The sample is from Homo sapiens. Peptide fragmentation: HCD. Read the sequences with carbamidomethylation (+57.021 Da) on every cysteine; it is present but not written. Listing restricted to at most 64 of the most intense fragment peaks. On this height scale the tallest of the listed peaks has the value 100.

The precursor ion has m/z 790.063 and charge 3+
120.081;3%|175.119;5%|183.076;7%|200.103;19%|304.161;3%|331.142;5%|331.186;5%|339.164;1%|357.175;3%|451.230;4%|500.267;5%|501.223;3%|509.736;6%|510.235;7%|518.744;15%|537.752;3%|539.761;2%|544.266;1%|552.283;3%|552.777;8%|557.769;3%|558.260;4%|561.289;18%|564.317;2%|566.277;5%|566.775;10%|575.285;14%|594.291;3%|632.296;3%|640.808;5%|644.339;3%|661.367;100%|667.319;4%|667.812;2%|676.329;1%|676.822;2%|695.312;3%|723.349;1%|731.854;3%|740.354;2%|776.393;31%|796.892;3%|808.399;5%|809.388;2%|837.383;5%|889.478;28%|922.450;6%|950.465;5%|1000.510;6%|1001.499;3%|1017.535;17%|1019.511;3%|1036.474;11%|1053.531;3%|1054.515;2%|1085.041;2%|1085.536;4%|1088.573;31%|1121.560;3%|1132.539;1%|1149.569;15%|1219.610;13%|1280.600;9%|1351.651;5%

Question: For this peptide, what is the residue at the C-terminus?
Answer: Arginine, R.

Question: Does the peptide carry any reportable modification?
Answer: Nope.

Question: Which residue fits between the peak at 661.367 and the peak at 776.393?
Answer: A residue mass of 115.027, that of aspartate (D), matches the observed gap of 115.026.

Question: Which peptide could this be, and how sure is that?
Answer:
#1 AQTEQHLNNLMAQLDPLFER | 0.99

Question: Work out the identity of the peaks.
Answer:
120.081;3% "immonium F"|175.119;5% "y1"|183.076;7% "b2-NH3"|200.103;19% "b2"|304.161;3% "y2"|331.142;5% "MAQ internal"|331.186;5% "y5++"|339.164;1% "none"|357.175;3% "QLD internal"|451.230;4% "y3"|500.267;5% "y8-H2O++"|501.223;3% "none"|509.736;6% "b9-H2O++"|510.235;7% "b9-NH3++"|518.744;15% "b9++"|537.752;3% "none"|539.761;2% "none"|544.266;1% "none"|552.283;3% "none"|552.777;8% "none"|557.769;3% "none"|558.260;4% "b5"|561.289;18% "none"|564.317;2% "y4"|566.277;5% "b10-H2O++"|566.775;10% "b10-NH3++"|575.285;14% "b10++"|594.291;3% "none"|632.296;3% "b11-NH3++"|640.808;5% "b11++"|644.339;3% "y5-NH3"|661.367;100% "y5"|667.319;4% "b12-H2O++"|667.812;2% "b12-NH3++"|676.329;1% "b12++"|676.822;2% "none"|695.312;3% "b6"|723.349;1% "none"|731.854;3% "none"|740.354;2% "b13++"|776.393;31% "y6"|796.892;3% "b14++"|808.399;5% "b7"|809.388;2% "none"|837.383;5% "none"|889.478;28% "y7"|922.450;6% "b8"|950.465;5% "b17-H2O++"|1000.510;6% "y8-NH3"|1001.499;3% "none"|1017.535;17% "y8"|1019.511;3% "none"|1036.474;11% "b9"|1053.531;3% "none"|1054.515;2% "none"|1085.041;2% "y18++"|1085.536;4% "y18++ 13C"|1088.573;31% "y9"|1121.560;3% "none"|1132.539;1% "b10-NH3"|1149.569;15% "b10"|1219.610;13% "y10"|1280.600;9% "b11"|1351.651;5% "b12"

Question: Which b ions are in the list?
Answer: b2, b5, b6, b7, b8, b9, b10, b11, b12, b13 and b14.